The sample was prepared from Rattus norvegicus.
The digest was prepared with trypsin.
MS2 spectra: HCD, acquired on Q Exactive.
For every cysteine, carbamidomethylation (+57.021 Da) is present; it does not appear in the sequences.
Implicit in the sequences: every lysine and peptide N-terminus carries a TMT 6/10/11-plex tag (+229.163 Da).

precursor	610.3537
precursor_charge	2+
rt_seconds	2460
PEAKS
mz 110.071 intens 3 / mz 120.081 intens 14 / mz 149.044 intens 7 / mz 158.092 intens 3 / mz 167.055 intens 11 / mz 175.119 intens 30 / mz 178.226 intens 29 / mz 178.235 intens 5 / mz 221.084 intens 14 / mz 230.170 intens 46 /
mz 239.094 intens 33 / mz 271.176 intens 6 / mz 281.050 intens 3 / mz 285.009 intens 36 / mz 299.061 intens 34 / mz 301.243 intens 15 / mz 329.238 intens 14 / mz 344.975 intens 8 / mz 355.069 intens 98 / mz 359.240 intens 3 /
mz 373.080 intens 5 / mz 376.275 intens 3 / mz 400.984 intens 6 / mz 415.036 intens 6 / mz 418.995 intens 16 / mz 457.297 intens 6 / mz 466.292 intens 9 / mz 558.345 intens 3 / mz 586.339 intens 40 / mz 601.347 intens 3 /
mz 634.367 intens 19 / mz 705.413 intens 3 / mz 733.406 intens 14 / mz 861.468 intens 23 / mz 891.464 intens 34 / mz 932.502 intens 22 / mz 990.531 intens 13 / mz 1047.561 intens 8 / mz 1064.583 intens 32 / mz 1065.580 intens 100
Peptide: VGAEFQALR (confidence 0.99)
Mass error: +0.4 ppm | Bond coverage: 7 of 8 | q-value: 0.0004 | Protein match: RING-type E3 ubiquitin transferase (Trim7, A6HDU5) | Order taken from the database: G2-A3
Ions assigned: y1 175.119; y3 359.240; y5 634.367; y8 891.464; b1 329.238; b3 457.297; b4 586.339; b5 733.406; b6 861.468; b7 932.502; y1-NH3 158.092; y2-NH3 271.176; a1 301.243; a4 558.345; a5 705.413; prec-H2O 2+ 601.347; Imm-F 120.081; intact tag 230.170